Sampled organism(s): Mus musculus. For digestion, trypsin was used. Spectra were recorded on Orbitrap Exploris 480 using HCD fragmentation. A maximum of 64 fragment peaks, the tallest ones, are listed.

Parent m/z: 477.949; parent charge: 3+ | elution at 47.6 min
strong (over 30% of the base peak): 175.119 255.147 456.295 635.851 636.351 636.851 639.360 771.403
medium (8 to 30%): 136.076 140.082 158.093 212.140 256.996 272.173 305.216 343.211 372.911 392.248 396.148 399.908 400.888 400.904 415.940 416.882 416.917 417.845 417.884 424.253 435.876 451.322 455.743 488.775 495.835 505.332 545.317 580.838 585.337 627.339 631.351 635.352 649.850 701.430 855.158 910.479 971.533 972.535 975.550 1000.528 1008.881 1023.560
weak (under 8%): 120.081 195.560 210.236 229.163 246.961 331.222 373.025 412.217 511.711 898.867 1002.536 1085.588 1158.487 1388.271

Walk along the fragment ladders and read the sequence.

The precursor at m/z 477.949, charge 3+, has a neutral mass of 1430.825 Da.

Beginning at water plus a proton (19.018), read the y ions from the C-terminus:
y1 175.119: +156.101 = R
y2 272.173: +97.054 = P
y3 343.211: +71.038 = A
y4 456.295: +113.084 = L/I
y5 585.337: +129.042 = E
y ion 771.403: +186.066 = perhaps W, or A + D, or E + G (order unknown)
Gap from the last y ion to MH+: 660.43 = a gap, left open

b ions in order from the N-terminus, measured from a proton (1.007):
b1 392.248: +391.241 = S with the terminal +304.21
b2 505.332: +113.084 = L/I

Between the cleavages of b 505.332 and y 771.403, by the precursor mass: 156.10 = R

Putting the steps together: (tmtpro)-SLR<gap 186.066>ELAPR. This is not a full sequence. Mass does not tell L from I, so L stands for either.

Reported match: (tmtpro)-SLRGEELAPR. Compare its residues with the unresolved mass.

GE accounts for the 186.066 gap (calc. 186.064).
Whole peptide: calculated 1430.817 Da, measured 1430.825.

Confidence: confident, 99%
Peak assignments: 158.093 -> y1-NH3; 175.119 -> y1; 255.147 -> y2-NH3; 272.173 -> y2; 305.216 -> intact tag; 331.222 -> b3++; 343.211 -> y3; 392.248 -> b1; 424.253 -> b5++; 455.743 -> y8-NH3++; 456.295 -> y4; 488.775 -> b6++; 505.332 -> b2; 545.317 -> b7++; 580.838 -> b8++; 585.337 -> y5; 701.430 -> b4-NH3; 771.403 -> y7; 910.479 -> y8-NH3; 1023.560 -> y9-NH3